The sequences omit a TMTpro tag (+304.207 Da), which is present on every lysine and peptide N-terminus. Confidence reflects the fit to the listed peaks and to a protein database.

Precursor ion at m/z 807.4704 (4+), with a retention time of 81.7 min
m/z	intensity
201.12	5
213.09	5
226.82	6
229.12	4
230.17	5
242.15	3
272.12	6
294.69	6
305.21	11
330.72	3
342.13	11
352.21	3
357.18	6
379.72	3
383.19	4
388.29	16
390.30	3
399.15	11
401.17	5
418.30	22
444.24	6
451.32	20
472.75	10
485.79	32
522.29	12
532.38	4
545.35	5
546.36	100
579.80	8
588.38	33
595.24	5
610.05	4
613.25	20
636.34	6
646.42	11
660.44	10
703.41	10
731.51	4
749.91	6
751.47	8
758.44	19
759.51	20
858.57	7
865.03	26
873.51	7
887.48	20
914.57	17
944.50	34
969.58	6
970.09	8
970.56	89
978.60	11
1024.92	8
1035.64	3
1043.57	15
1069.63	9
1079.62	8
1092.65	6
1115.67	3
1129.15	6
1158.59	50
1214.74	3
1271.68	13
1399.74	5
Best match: LQPDEGVDIQVLNKVPGLDHK (99%)
Chemical formula: C126[13C]21H243N31[15N]6O42
Precursor error: -0.6 ppm
Explained intensity: 85%
Bonds covered: 17 of 20
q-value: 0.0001
Neutral mass: 3225.852 Da
Order taken from the database: P3-D4, L12-N13, G17-L18
Peak identities:
201.12	5	int. DI-28
213.09	5	int. PD
226.82	6	none
229.12	4	int. DI
230.17	5	none
242.15	3	int. IQ
272.12	6	int. GVD
294.69	6	y2^2
305.21	11	intact tag
330.72	3	none
342.13	11	int. PDE
352.21	3	y3^2
357.18	6	int. DIQ
379.72	3	none
383.19	4	int. PGLD
388.29	16	none
390.30	3	a1
399.15	11	int. PDEG
401.17	5	int. DEGV
418.30	22	b1
444.24	6	none
451.32	20	y1
472.75	10	none
485.79	32	y6^2
522.29	12	none
532.38	4	int. KV
545.35	5	none
546.36	100	b2
579.80	8	none
588.38	33	y2
595.24	5	none
610.05	4	y11^3
613.25	20	int. PDEGVD
636.34	6	none
646.42	11	int. NKV
660.44	10	int. LNK
703.41	10	y3
731.51	4	none
749.91	6	none
751.47	8	y8^2
758.44	19	b4
759.51	20	int. VLNK
858.57	7	none
865.03	26	y10^2
873.51	7	y5
887.48	20	b5
914.57	17	y11^2
944.50	34	b6
969.58	6	none
970.09	8	y12-17^2
970.56	89	y6
978.60	11	y12^2
1024.92	8	none
1035.64	3	none
1043.57	15	b7
1069.63	9	y7
1079.62	8	b14^2
1092.65	6	y14^2
1115.67	3	none
1129.15	6	b15^2
1158.59	50	b8
1214.74	3	none
1271.68	13	b9
1399.74	5	b10

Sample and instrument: Protein digestion was performed with trypsin. Data were collected on Orbitrap Fusion Lumos.